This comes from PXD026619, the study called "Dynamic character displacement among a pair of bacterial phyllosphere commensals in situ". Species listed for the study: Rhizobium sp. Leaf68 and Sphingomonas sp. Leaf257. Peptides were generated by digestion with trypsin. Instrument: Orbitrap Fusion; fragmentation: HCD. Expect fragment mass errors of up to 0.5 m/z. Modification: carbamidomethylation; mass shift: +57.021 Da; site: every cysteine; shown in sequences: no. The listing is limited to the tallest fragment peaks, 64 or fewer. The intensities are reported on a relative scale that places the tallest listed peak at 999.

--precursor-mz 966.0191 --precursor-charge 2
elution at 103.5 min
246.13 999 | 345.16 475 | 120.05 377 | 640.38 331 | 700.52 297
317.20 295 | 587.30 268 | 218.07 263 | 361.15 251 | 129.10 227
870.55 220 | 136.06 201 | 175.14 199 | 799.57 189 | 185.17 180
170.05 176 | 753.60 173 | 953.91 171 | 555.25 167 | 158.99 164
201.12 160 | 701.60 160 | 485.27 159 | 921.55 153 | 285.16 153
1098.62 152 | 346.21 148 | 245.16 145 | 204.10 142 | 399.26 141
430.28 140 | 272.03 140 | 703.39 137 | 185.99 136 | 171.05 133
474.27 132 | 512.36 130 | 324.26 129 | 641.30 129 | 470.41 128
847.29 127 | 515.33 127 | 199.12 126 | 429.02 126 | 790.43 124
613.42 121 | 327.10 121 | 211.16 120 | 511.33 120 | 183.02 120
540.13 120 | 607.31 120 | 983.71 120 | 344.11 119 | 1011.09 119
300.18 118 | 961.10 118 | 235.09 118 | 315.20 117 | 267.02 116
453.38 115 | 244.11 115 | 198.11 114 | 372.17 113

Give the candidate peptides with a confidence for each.
NMVTGASTADLAVILIDAR [99%]

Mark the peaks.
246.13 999 y2 or b2 | 345.16 475 b3 | 120.05 377 none | 640.38 331 none | 700.52 297 y6
317.20 295 a3 | 587.30 268 y5 | 218.07 263 a2 | 361.15 251 y3 | 129.10 227 none
870.55 220 y8 | 136.06 201 none | 175.14 199 y1 | 799.57 189 y7 | 185.17 180 none
170.05 176 none | 753.60 173 none | 953.91 171 none | 555.25 167 none | 158.99 164 none
201.12 160 none | 701.60 160 y6 isotope | 485.27 159 b5-H2O | 921.55 153 none | 285.16 153 none
1098.62 152 y10 | 346.21 148 none | 245.16 145 none | 204.10 142 none | 399.26 141 none
430.28 140 none | 272.03 140 none | 703.39 137 none | 185.99 136 none | 171.05 133 none
474.27 132 y4 | 512.36 130 none | 324.26 129 none | 641.30 129 none | 470.41 128 none
847.29 127 none | 515.33 127 none | 199.12 126 none | 429.02 126 none | 790.43 124 none
613.42 121 none | 327.10 121 b3-H2O | 211.16 120 none | 511.33 120 none | 183.02 120 none
540.13 120 none | 607.31 120 none | 983.71 120 y9 | 344.11 119 none | 1011.09 119 none
300.18 118 none | 961.10 118 none | 235.09 118 none | 315.20 117 none | 267.02 116 none
453.38 115 none | 244.11 115 none | 198.11 114 none | 372.17 113 none

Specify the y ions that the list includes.
y1, y3, y4, y5, y6, y7, y8, y9 and y10.

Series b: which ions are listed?
b3.

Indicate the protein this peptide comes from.
Multifunctional fusion protein (cysN, A0A7Y7QU19, Sphingomonas sanguinis), residues 122 to 140; the same sequence is also encoded elsewhere (other genes: 3).